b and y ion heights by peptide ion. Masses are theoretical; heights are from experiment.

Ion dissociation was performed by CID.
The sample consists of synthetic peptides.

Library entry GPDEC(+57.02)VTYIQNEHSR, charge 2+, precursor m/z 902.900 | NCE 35
262.151 [1] y2
270.108 [2] b3
399.151 [11] b4
399.210 [11] y3
442.223 [1] y7 2+
523.754 [1] y8 2+
528.253 [13] y4
559.182 [12] b5
574.278 [1] y9 2+
642.295 [44] y5
658.250 [25] b6
703.828 [12] y11 2+
759.298 [29] b7
768.349 [31] y12 2+
770.354 [81] y6
772.328 [6] b13 2+
815.844 [3] b14 2+
825.862 [21] y13 2+
874.389 [5] y14 2+
883.438 [68] y7
922.361 [7] b8
1035.445 [18] b9
1046.501 [58] y8
1147.549 [100] y9
1163.504 [5] b10
1246.617 [23] y10
1277.547 [5] b11
1406.589 [20] b12
1406.648 [20] y11
1543.648 [6] b13
1630.680 [5] b14
1650.718 [1] y13

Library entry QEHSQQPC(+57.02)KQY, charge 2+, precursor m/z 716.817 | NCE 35
310.140 [8] y2
438.235 [12] y3
588.267 [45] y9 2+
610.258 [10] b5
626.280 [32] b10 2+
695.318 [100] y5
738.317 [27] b6
823.377 [3] y6
995.400 [2] b8
1038.467 [7] y8
1123.495 [15] b9
1175.526 [7] y9

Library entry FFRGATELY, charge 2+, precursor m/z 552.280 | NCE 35
182.081 [21] y1
290.156 [1] b5 2+
295.144 [20] b2
295.165 [20] y2
340.679 [1] b6 2+
405.201 [8] b7 2+
405.211 [8] y7 2+
424.208 [2] y3
451.245 [5] b3
461.743 [100] b8 2+
478.745 [1] y8 2+
508.267 [1] b4
525.255 [4] y4
579.304 [9] b5
596.293 [1] y5
653.314 [2] y6
680.352 [8] b6
809.394 [44] b7
809.415 [44] y7
922.478 [82] b8
956.484 [1] y8

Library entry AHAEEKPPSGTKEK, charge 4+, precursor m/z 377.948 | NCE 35
147.113 [5] y1
169.104 [1] y4 3+
188.111 [1] y5 3+
209.103 [16] b2
222.778 [1] b6 3+
249.473 [2] y7 3+
253.153 [1] y4 2+
269.616 [2] b5 2+
276.155 [6] y2
280.140 [7] b3
281.663 [1] y5 2+
281.824 [11] y8 3+
287.480 [2] b8 3+
316.491 [3] b9 3+
324.522 [7] y9 3+
325.179 [4] y6 2+
367.536 [28] y10 3+
369.181 [100] b11 3+
373.706 [1] y7 2+
382.190 [2] b7 2+
404.250 [5] y3
409.183 [34] b4
422.232 [40] y8 2+
434.230 [35] y12 3+
454.893 [14] b13 3+
474.233 [6] b9 2+
479.916 [12] y13 3+
486.280 [2] y9 2+
505.298 [3] y4
538.226 [10] b5
550.801 [6] y10 2+
553.267 [1] b11 2+
562.320 [4] y5
615.322 [2] y11 2+
617.315 [1] b12 2+
649.352 [2] y6
666.321 [4] b6
746.404 [2] y7